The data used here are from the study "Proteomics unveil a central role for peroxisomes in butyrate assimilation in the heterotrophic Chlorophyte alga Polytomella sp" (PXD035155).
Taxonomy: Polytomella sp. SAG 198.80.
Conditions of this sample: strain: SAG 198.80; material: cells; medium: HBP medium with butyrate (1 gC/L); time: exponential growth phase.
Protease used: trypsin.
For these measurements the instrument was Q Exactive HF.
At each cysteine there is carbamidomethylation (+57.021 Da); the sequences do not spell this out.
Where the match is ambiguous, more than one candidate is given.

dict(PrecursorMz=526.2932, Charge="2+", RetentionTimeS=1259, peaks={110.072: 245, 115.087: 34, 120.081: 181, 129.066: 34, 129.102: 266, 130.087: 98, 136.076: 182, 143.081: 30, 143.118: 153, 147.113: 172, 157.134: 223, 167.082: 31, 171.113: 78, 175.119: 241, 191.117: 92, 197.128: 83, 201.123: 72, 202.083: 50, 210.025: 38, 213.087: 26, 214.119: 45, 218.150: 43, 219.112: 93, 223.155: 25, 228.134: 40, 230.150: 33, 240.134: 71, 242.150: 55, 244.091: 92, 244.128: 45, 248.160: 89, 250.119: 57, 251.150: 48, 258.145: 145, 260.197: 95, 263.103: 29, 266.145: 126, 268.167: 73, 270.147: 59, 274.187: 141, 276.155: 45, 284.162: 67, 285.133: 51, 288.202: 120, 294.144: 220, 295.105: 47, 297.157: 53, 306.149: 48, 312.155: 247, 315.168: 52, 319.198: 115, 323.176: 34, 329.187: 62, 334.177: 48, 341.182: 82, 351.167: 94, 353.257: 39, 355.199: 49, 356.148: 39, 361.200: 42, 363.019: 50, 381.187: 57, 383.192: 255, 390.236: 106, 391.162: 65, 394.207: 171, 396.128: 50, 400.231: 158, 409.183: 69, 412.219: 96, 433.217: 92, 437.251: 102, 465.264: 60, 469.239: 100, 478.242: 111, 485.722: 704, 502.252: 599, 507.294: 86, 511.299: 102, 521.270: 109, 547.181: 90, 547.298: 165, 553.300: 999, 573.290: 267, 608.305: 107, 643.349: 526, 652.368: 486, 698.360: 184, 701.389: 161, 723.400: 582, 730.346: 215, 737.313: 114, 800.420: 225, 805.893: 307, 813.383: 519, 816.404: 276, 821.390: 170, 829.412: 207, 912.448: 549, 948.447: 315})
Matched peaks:
mz,ion
147.113,y1
248.160,y2
319.198,y3
390.236,y4
553.300,y5
652.368,y6
723.400,y7
129.102,y1-H2O
130.087,y1-NH3
230.150,y2-H2O
213.087,b2-NH3
312.155,b3-NH3
383.192,b4-NH3
244.128,internal AAT
334.177,internal AVY
136.076,immonium Y
Putative IDs:
- QTVAVYAATK [99%]
Modified residues: none
Molecular formula: C47H78N12O15
Bonds covered: 7 of 9
Protein: ATP synthase subunit alpha (PPAR00522_LOCUS16928, A0A7S0V9Y1)
Position in protein: 497-506
Measured neutral mass: 1050.572 Da
Residues the ladder does not order: Q1-V3